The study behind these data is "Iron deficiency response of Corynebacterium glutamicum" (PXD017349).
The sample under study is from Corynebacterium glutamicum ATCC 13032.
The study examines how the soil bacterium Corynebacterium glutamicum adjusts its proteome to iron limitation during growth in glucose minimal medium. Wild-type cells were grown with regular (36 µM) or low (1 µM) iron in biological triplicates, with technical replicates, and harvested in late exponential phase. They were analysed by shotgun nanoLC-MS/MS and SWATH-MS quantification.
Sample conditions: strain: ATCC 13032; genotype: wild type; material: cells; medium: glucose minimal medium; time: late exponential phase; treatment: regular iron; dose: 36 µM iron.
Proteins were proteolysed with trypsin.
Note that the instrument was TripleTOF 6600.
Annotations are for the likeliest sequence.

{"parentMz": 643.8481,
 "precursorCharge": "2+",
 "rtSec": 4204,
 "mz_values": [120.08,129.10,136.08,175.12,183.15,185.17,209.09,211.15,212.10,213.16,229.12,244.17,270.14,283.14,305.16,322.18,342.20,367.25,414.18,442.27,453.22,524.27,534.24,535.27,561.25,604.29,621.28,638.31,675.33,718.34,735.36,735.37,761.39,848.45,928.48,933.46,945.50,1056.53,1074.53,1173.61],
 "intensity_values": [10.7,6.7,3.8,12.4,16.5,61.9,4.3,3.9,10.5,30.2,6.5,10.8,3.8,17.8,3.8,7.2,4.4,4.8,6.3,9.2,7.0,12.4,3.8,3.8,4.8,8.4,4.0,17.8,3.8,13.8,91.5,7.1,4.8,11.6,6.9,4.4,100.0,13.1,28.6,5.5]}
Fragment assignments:
120.08,imm F
175.12,y1
183.15,int PL-CO
185.17,a2
211.15,int PL
212.10,int PN
213.16,b2
283.14,int PNA
305.16,y2-NH3
322.18,y2
342.20,b3
414.18,int PNAM
453.22,y3
524.27,y4
561.25,int PNAMF
621.28,y5-NH3
638.31,y5
718.34,y6-NH3
735.36,y6
848.45,y7
928.48,y8-NH3
945.50,y8
1056.53,y9-H2O
1074.53,y9
1173.61,y10
Best match: IVEPLPNAMFR - 99%
Chemical formula: C59H95N15O15S; Calculated monoisotopic mass: 1285.6853 Da; Bond coverage: 10 of 10; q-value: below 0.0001; Taxon: Corynebacterium glutamicum; Precursor neutral mass: 1285.682 Da